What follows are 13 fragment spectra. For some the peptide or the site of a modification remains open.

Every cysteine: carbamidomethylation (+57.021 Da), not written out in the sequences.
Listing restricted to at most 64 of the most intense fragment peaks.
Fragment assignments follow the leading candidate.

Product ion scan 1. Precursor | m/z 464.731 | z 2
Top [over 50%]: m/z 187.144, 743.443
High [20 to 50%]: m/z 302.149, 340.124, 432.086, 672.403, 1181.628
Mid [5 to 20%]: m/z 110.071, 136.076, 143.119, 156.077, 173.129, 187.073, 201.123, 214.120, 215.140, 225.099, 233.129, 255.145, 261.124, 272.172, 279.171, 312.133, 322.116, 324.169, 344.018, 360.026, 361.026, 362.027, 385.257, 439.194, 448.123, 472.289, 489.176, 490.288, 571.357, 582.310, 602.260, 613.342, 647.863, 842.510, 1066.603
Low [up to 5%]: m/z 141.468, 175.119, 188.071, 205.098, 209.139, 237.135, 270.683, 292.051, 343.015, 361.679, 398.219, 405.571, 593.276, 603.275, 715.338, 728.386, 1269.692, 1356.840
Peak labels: 156.077 is y1 +H, 489.176 is y4 +SDM, 602.260 is y5 +L, 715.338 is y6 +I, 214.120 is b2 +VN, 110.071 is imm H
Call: VNILSDMH
Assignment confidence: low, 60%
Close rivals: another sequence or form [low, 40%]

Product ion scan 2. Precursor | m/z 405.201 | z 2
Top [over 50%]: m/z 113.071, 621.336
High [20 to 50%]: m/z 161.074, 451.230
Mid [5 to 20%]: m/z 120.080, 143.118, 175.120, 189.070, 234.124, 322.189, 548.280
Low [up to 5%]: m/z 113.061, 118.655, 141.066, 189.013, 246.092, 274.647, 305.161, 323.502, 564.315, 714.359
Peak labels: 175.120 is y1 +R, 322.189 is y2 +F, 451.230 is y3 +E, 564.315 is y4 +I, 621.336 is y5 +G, 189.070 is b2 +GM, 246.092 is b3 +G, 305.161 is y2-NH3, 161.074 is a2, 120.080 is imm F
Call: GMGIEFR
Assignment confidence: high, 99%
Formula: C35H56N10O10S
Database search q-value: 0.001
Peptide ends: one end was not made by the enzyme
Stretches of unproven order: G1-M2

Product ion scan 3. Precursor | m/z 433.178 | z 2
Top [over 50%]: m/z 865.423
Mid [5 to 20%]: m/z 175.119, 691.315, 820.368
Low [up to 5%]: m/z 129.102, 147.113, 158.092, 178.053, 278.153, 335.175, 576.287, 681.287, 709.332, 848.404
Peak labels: none
Call: unknown

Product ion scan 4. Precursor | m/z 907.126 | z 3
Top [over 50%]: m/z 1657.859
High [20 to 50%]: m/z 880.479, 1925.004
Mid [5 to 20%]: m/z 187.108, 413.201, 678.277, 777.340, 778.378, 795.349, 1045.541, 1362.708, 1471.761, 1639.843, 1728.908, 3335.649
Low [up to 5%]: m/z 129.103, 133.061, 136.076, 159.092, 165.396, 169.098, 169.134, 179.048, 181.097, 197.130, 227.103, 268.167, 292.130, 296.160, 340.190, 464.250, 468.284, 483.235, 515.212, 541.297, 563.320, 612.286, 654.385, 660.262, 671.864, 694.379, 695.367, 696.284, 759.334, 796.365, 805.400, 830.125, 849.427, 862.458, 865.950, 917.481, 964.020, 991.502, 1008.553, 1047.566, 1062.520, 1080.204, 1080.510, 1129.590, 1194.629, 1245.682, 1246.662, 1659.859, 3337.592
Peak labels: 187.108 is y2 +PA, 413.201 is y4 +PE, 541.297 is y5 +K, 654.385 is y6 +I, 880.479 is y8 +PE, 1008.553 is y9 +Q, 1194.629 is y10 +W, 1362.708 is y12 +PA, 1657.859 is y15 +PPT, 1728.908 is y16 +A, 1925.004 is y18 +PV, 696.284 is b7, 795.349 is b8 +V, 1062.520 is b11 +PVA, 169.098 is y2-H2O, 862.458 is y8-H2O, 991.502 is y9-NH3, 1639.843 is y15-H2O, 515.212 is b6-H2O, 678.277 is b7-H2O, 777.340 is b8-H2O, 169.134 is internal VP-CO, 197.130 is internal VP, 227.103 is internal PE, 268.167 is internal PVA, 296.160 is internal PPT, 464.250 is internal PPTPA, 468.284 is internal PEIK, 483.235 is internal PAWQ, 563.320 is internal PVAPPT, 694.379 is internal PEIKPE, 136.076 is imm Y, 159.092 is imm W
Call: GSESATYVPVAPPTPAWQPEIKPEPA
Assignment confidence: fairly high, 90%
Formula: C125H187N29O39
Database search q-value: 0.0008
Peptide ends: one end was not made by the enzyme
Stretches of unproven order: G1-Y7, P9-V10, P12-T14, P15-A16, P19-E20, P23-E24, P25-A26

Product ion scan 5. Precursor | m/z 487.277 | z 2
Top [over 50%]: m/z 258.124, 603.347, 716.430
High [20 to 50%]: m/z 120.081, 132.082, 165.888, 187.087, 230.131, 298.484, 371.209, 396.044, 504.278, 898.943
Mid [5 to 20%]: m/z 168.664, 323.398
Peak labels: 504.278 is y4, 603.347 is y5 +V, 716.430 is y6 +L, 258.124 is b2 +AW, 371.209 is b3 +L, 230.131 is a2
Call: AWLVSELR
Assignment confidence: medium, 75%
Close rivals: another sequence or form [very low, 25%]

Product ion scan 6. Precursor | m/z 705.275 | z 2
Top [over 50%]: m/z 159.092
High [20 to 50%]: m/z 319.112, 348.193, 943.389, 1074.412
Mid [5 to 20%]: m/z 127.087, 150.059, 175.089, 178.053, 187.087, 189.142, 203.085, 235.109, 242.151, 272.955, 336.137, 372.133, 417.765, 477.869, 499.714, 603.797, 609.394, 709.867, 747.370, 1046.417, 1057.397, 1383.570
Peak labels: 150.059 is y1 +M, 336.137 is y2 +W, 203.085 is b2 +AM, 943.389 is b8, 1074.412 is b9 +M, 1057.397 is b9-NH3, 175.089 is a2, 1046.417 is a9, 159.092 is imm W
Call: AMTWSHNDMWM
Assignment confidence: medium, 80%
Close rivals: another sequence or form [very low, 20%]

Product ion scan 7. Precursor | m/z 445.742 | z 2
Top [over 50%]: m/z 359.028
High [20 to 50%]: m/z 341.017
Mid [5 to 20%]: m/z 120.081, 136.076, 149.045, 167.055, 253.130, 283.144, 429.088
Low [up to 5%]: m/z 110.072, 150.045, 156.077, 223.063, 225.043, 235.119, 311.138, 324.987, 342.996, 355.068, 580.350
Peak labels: 156.077 is y1 +H, 253.130 is y2 +P, 580.350 is y5 +TLI, 311.138 is b2 +FY, 235.119 is y2-H2O, 283.144 is a2, 110.072 is imm H, 120.081 is imm F, 136.076 is imm Y
Call: FYTLIPH
Assignment confidence: very low, 35%
Close rivals: another sequence or form [medium, 65%]

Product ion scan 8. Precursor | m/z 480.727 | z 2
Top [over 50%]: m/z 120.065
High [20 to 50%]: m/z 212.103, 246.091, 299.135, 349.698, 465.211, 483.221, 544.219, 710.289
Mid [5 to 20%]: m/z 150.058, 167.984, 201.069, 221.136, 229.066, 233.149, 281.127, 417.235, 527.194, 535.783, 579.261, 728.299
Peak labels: 120.065 is y1 +T, 233.149 is y2 +I, 417.235 is y4 +PS, 246.091 is b2 +MN, 544.219 is b5 +PNS, 728.299 is b7 +PS, 229.066 is b2-NH3, 527.194 is b5-NH3, 710.289 is b7-H2O, 212.103 is internal NP, 281.127 is internal PNS-H2O, 299.135 is internal PNS, 483.221 is internal PNSPS
Call: MNPNSPSIT
Assignment confidence: high, 98%
Formula: C39H65N11O15S
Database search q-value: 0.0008
Peptide ends: one end was not made by the enzyme
Stretches of unproven order: M1-N2, P3-S5, P6-S7

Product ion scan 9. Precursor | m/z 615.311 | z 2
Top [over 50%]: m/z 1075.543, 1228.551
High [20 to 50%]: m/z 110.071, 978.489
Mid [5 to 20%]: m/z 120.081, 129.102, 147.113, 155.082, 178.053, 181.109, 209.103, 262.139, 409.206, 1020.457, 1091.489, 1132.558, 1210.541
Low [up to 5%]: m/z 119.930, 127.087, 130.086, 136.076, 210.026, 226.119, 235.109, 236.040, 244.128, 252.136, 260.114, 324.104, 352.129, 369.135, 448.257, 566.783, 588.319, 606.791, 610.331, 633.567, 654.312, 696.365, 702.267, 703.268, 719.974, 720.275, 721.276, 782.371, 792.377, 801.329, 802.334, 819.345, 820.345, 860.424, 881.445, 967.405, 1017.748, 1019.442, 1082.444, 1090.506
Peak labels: 147.113 is y1 +K, 262.139 is y2 +D, 654.312 is y6, 782.371 is y7 +Q, 978.489 is y9 +PV, 1075.543 is y10 +P, 1132.558 is y11 +G, 566.783 is y11++, 155.082 is b2 +PG, 252.136 is b3 +P, 448.257 is b5 +PV, 881.445 is b9, 129.102 is y1-H2O, 130.086 is y1-NH3, 244.128 is y2-H2O, 127.087 is a2, 606.791 is p-NH3++, 120.081 is imm F
Call: PGPPVQFGTSDK
Assignment confidence: high, 99%
Formula: C55H84N14O18
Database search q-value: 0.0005
Stretches of unproven order: P4-V5, F7-T9

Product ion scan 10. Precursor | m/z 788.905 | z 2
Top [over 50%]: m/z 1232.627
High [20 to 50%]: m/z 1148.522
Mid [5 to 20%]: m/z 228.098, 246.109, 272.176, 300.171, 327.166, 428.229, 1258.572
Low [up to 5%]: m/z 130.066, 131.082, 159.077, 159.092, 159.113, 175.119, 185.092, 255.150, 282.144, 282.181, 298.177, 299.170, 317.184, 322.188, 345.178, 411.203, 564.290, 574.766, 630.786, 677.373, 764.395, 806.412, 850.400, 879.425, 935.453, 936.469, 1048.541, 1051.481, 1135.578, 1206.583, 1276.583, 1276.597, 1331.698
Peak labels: 175.119 is y1 +R, 322.188 is y2 +F, 564.290 is y4 +NQ, 677.373 is y5 +L, 806.412 is y6 +E, 935.453 is y7 +E, 1048.541 is y8 +L, 1135.578 is y9 +S, 1232.627 is y10 +P, 1331.698 is y11 +V, 159.077 is b2 +SA, 246.109 is b3 +S, 345.178 is b4 +V, 228.098 is b3-H2O, 327.166 is b4-H2O, 131.082 is a2, 317.184 is a4, 185.092 is internal PS, 298.177 is internal PSL
Call: SASVPSLEELNQFR
Assignment confidence: high, 99%
Formula: C68H109N19O24
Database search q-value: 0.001
Peptide ends: one end was not made by the enzyme
Stretches of unproven order: S1-A2, N11-Q12

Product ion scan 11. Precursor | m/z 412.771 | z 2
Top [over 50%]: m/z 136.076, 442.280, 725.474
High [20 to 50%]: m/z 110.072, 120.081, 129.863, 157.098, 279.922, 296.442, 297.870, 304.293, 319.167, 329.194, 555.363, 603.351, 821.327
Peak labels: 329.194 is y3 +GPR, 442.280 is y4 +I, 555.363 is y5 +L, 725.474 is y7 +GL, 157.098 is b2 +VG
Call: VGLLIGPR
Assignment confidence: high, 99%
Formula: C38H69N11O9
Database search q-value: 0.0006
Peptide ends: one end was not made by the enzyme
Stretches of unproven order: G6-R8

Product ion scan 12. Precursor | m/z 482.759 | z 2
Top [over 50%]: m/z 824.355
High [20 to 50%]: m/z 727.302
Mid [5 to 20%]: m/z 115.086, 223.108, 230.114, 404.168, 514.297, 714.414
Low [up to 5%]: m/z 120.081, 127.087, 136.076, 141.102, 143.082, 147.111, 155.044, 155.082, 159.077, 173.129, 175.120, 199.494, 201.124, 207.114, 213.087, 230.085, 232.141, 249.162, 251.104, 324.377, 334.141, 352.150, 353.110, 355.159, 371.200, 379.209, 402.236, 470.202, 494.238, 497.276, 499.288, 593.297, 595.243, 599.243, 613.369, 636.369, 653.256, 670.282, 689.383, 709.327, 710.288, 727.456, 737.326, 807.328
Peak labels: 175.120 is y1 +R, 514.297 is y4 +PLE, 613.369 is y5 +V, 714.414 is y6 +T, 251.104 is b2 +SY, 352.150 is b3 +T, 497.276 is y4-NH3, 334.141 is b3-H2O, 223.108 is a2, 136.076 is imm Y
Call: SYTVPLER
Assignment confidence: low, 60%
Close rivals: another sequence or form [low, 40%]

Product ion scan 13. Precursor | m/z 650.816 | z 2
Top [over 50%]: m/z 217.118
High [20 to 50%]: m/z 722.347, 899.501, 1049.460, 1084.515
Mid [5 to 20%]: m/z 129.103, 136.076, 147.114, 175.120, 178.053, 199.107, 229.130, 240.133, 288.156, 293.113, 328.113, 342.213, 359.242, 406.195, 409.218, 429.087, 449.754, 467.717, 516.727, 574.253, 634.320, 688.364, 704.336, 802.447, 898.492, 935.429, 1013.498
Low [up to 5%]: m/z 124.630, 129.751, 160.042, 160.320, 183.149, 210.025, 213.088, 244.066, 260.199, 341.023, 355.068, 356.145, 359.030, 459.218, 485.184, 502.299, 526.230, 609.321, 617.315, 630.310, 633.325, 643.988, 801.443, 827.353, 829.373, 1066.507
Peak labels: 217.118 is y2 +PT, 288.156 is y3 +A, 688.364 is y7, 829.373 is b7, 1013.498 is b9 +LA, 1084.515 is b10 +A, 199.107 is y2-H2O, 240.133 is b2-H2O, 1066.507 is b10-H2O
Call: EKPEEESLAAPT
Assignment confidence: very low, 35%
Close rivals: another sequence or form [medium, 65%]

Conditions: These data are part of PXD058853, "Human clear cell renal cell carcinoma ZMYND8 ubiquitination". Source species: Homo sapiens. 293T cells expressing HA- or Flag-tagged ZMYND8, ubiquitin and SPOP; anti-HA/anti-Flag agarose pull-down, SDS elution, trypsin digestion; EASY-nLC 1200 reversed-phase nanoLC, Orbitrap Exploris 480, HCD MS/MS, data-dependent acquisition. Proteins were subjected to digestion with trypsin. Fragments with a clear isotope pattern were recalculated as singly charged ions.